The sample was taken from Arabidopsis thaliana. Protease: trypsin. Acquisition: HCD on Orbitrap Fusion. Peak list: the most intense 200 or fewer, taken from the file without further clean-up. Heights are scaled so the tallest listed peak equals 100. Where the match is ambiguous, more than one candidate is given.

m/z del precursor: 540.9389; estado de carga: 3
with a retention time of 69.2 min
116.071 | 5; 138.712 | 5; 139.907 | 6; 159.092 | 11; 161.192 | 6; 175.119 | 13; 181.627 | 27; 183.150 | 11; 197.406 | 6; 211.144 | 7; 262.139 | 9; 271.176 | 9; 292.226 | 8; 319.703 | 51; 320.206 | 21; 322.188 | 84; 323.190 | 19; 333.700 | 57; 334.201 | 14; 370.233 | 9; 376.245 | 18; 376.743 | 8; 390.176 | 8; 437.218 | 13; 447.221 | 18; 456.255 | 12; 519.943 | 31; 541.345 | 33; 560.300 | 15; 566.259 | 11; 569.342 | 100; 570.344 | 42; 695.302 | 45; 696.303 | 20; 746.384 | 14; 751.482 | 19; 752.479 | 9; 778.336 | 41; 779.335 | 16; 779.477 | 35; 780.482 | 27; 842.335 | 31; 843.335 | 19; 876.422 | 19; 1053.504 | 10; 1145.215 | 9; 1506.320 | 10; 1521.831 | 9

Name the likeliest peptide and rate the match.
LREGLPLM(+15.99)EEDFR (0.99)

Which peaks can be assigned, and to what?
{"175.119": "y1+", "183.150": "int LP-CO", "211.144": "int LP", "322.188": "y2+", "323.190": "y2+ 13C", "333.700": "b6++", "334.201": "b6++ 13C", "437.218": "y3+", "456.255": "b4+", "541.345": "a5+", "566.259": "y4+", "569.342": "b5+", "570.344": "b5+ 13C", "695.302": "y5+", "696.303": "y5+ 13C", "751.482": "a7+", "752.479": "a7+ 13C", "778.336": "y6-CH4SO+", "779.335": "y6-CH4SO+ 13C", "779.477": "b7+", "780.482": "b7+ 13C", "842.335": "y6+", "843.335": "y6+ 13C"}

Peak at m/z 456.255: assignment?
The peak at m/z 456.255 is the ion b4+, which here means the first 4 residues (LREG), charge 1+.

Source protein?
UDP-glucuronic acid decarboxylase 3 (UXS3, Q9FIE8), residues 322 to 334 (other genes whose proteins hold it: 4).

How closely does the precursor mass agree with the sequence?
-1.8 ppm, based on a calculated m/z of 540.9399.

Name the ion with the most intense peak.
Peak at m/z 569.342, assigned b5+: the first 5 residues (LREGL), charge 1+.